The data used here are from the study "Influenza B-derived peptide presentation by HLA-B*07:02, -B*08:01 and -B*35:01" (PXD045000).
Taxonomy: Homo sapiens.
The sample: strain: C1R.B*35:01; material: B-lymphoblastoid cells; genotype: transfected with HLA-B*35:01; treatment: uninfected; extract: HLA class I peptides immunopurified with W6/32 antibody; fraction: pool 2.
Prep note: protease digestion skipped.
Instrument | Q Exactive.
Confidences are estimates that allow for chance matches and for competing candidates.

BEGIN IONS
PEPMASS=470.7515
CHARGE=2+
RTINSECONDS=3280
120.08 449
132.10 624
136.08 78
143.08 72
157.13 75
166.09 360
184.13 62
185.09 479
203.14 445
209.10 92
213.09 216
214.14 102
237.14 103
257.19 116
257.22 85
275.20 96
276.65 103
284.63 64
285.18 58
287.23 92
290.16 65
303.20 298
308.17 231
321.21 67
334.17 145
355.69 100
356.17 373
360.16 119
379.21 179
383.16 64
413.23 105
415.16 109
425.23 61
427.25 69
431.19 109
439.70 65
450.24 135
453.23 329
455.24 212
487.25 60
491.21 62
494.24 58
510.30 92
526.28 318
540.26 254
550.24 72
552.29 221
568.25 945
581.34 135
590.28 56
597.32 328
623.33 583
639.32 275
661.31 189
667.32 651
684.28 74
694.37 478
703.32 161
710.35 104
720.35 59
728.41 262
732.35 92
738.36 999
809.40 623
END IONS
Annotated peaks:
| m/z | ion |
|---|---|
| 132.10 | y1 |
| 203.14 | y2 |
| 510.30 | y5 |
| 581.34 | y6 |
| 728.41 | y7 |
| 413.23 | y8^2 |
| 213.09 | b2 |
| 360.16 | b3 |
| 431.19 | b4 |
| 568.25 | b5 |
| 284.63 | b5^2 |
| 667.32 | b6 |
| 334.17 | b6^2 |
| 738.36 | b7 |
| 809.40 | b8 |
| 550.24 | b5-H2O |
| 720.35 | b7-H2O |
| 185.09 | a2 |
| 540.26 | a5 |
| 639.32 | a6 |
| 143.08 | internal-AA |
| 209.10 | internal-AH |
| 237.14 | internal-HV |
| 308.17 | internal-AHV |
| 356.17 | internal-FAH |
| 379.21 | internal-AHVA |
| 453.23 | internal-PFAH |
| 455.24 | internal-FAHV |
| 552.29 | internal-PFAHV |
| 623.33 | internal-PFAHVA |
Likeliest peptide: DPFAHVAAL
Probability: 99%
Calculated monoisotopic mass: 939.4814 Da
Matched intensity: 66%
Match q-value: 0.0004
Organism: Homo sapiens
Stretches of unproven order: none